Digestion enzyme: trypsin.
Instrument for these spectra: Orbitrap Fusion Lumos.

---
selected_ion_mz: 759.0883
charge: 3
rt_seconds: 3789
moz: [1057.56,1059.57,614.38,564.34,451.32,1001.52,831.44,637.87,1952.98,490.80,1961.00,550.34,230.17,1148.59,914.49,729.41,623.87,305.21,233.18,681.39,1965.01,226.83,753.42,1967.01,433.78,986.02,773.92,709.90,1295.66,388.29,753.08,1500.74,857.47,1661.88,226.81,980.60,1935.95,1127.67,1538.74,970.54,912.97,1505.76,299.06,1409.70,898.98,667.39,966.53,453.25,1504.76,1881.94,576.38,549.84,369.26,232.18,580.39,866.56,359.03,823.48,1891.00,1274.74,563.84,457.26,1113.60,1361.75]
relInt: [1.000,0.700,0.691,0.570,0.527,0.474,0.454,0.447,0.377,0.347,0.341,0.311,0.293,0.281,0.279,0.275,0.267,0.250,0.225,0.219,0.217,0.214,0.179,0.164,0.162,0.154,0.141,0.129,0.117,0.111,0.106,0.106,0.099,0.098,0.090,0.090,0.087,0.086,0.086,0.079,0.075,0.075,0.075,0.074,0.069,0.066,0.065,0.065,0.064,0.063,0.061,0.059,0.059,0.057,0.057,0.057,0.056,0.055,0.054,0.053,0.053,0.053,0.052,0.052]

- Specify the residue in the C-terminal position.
  Residue: lysine (K).

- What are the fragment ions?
  y1+ (451.32), y2+ (614.38), y3+ (729.41), y4+ (857.47), y5+ (914.49), y6+ (1001.52), y7+ (1148.59), y8+ (1295.66), y9+ (1409.70), y10+ (1538.74), b1++ (369.26), b2+ (866.56), b2++ (433.78), b3+ (980.60), b3++ (490.80), b4+ (1127.67), b4++ (564.34), b5+ (1274.74), b5++ (637.87), b6++ (681.39), b7++ (709.90), b8++ (773.92), b9+ (1661.88), b9++ (831.44), b10++ (912.97), p-H2O+++ (753.08), p-NH3+++ (753.42), whole tag (305.21)

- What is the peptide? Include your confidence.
  [+304.2071]-K[+304.2071]ENFFSGQDYK[+304.2071] [99%]